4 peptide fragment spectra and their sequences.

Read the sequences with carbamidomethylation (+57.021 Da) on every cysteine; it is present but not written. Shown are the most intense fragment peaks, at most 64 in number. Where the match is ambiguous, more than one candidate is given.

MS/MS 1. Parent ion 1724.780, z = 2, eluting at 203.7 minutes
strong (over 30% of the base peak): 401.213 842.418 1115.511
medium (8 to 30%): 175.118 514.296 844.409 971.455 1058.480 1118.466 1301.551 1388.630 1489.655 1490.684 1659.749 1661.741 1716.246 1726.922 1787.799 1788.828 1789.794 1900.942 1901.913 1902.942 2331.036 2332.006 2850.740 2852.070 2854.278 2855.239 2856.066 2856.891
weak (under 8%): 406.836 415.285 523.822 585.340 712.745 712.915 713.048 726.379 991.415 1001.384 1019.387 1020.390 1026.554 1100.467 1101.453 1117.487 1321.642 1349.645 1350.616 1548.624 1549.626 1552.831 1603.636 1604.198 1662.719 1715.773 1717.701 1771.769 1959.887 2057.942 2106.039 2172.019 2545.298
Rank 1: STCSGDSGGPLVCNGVLQGITSWGSEPCALPER
Confidence: 0.90
Calculated mass: 3447.5493 Da | Share of listed intensity explained: 59% | Protein match: Prostate-specific antigen (KLK3, P07288) | Observed mass: 3447.545 Da
Assigned peaks: 401.213 -> y3, 842.418 -> y7, 1115.511 -> y10, 1489.655 -> y13, 1659.749 -> y15, 175.118 -> y1, 1118.466 -> b12, 1388.630 -> y12, 1789.794 -> b18, 514.296 -> y4, 1900.942 -> y17, 1661.741 -> b17, 971.455 -> y8, 1058.480 -> y9, 1716.246 -> p-NH3++, 1549.626 -> b16 isotope, 1100.467 -> b12-H2O, 1715.773 -> p-H2O++, 1771.769 -> b18-H2O, 1548.624 -> b16, 1001.384 -> b11-H2O, 1959.887 -> b20, 585.340 -> y5

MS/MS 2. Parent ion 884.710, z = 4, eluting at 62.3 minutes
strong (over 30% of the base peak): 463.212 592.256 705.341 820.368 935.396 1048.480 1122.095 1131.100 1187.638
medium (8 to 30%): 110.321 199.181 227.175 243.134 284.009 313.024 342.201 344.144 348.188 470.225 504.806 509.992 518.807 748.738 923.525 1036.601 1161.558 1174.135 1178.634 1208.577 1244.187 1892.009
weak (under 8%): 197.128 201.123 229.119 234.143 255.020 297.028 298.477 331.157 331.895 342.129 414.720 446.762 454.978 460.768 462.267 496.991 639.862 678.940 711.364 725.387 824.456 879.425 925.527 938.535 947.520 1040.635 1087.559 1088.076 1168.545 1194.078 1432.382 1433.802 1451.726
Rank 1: VPEDKLQIIIEVTEMLHNASLLIDDIEDNSK picked at isotope +1
Confidence: 0.90
Calculated mass: 3533.8175 Da | Share of listed intensity explained: 74% | Protein match: Geranylgeranyl pyrophosphate synthase (GGPS1, O95749) | Observed mass: 3534.811 Da (M+1 peak)
Assigned peaks: 935.396 -> y8, 1122.095 -> b20-H2O++, 592.256 -> y5, 1048.480 -> y9, 820.368 -> y7, 705.341 -> y6, 1187.638 -> b21++, 463.212 -> y4, 1131.100 -> b20++, 923.525 -> b8, 348.188 -> y3, 1036.601 -> b9, 1161.558 -> y10, 1178.634 -> b21-H2O++, 199.181 -> internal-II-CO, 518.807 -> b9++, 227.175 -> internal-II, 1244.187 -> b22++, 342.201 -> internal-IEV, 344.144 -> internal-IDD, 243.134 -> internal-IE, 470.225 -> internal-PEDK, 201.123 -> internal-VT, 711.364 -> internal-PEDKLQ, 229.119 -> internal-EV, 342.129 -> internal-PED, 234.143 -> y2, 725.387 -> b19+++, 462.267 -> b8++, 639.862 -> b11++, 331.157 -> y3-NH3, 197.128 -> b2

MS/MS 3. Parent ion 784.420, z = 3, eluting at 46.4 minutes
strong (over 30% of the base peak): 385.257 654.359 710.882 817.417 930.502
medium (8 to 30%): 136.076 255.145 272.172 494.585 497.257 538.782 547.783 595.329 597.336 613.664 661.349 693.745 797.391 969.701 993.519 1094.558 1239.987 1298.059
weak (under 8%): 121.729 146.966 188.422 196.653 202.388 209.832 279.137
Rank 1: YGGIRSYPVTLNVLYGPDLPR picked at isotope +1
Confidence: 0.90
Calculated mass: 2349.2481 Da | Share of listed intensity explained: 80% | Observed mass: 2350.238 Da (M+1 peak)
Assigned peaks: 817.417 -> y7, 654.359 -> y6, 930.502 -> y8, 710.882 -> b13++, 385.257 -> y3, 547.783 -> b10++, 661.349 -> b12++, 597.336 -> y5, 538.782 -> b10-H2O++, 1094.558 -> b10, 595.329 -> b11-H2O++, 797.391 -> b7, 993.519 -> b9, 272.172 -> y2, 255.145 -> y2-NH3, 497.257 -> b9++, 136.076 -> immonium Y

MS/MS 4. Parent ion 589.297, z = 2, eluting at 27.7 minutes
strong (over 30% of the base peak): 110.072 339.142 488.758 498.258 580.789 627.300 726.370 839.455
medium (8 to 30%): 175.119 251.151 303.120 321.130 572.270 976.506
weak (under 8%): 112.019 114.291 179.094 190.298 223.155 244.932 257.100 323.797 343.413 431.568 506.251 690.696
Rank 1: NSHLVEHWR
Confidence: 0.99
Calculated mass: 1176.5788 Da | Share of listed intensity explained: 86% | Protein match: Zinc finger protein 610 (ZNF610, Q8N9Z0) | Observed mass: 1176.579 Da
Assigned peaks: 726.370 -> y5, 839.455 -> y6, 488.758 -> y7++, 110.072 -> immonium H, 339.142 -> b3, 580.789 -> p-NH3++, 627.300 -> y4, 498.258 -> y3, 251.151 -> internal-HL, 321.130 -> b3-H2O, 175.119 -> y1, 976.506 -> y7, 223.155 -> internal-HL-CO

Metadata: Species of origin: Homo sapiens. The digesting enzyme was trypsin. Fragmentation mode: HCD.